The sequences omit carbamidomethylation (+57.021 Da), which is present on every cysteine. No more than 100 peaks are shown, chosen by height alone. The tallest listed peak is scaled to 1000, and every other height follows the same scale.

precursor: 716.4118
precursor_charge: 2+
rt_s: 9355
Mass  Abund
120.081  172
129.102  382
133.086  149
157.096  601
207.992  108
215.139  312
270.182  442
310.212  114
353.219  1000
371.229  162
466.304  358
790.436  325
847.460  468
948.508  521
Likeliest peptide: [Carbamyl]-IITLTGPTNAIFK, 0.90
Precursor mass error: -3.0 ppm; Intensity explained: 93%; Bond coverage: 6 of 12; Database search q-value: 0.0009; From protein: Poly(rC)-binding protein 1 (PCBP1, Q15365); Protein's organism: Homo sapiens; Precursor neutral mass: 1430.809 Da; Order not fixed by the main ion series: P7-K13
Peak labels: 120.081 immonium F, 129.102 a1, 157.096 b1, 215.139 internal IT, 270.182 b2, 353.219 b3-H2O, 371.229 b3, 466.304 b4-H2O, 790.436 y7, 847.460 y8, 948.508 y9

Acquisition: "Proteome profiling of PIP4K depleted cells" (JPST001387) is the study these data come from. organism=Homo sapiens. Sample conditions: strain: U2OS; material: cells. Proteolysis was carried out with trypsin. Instrument for these spectra: Q Exactive.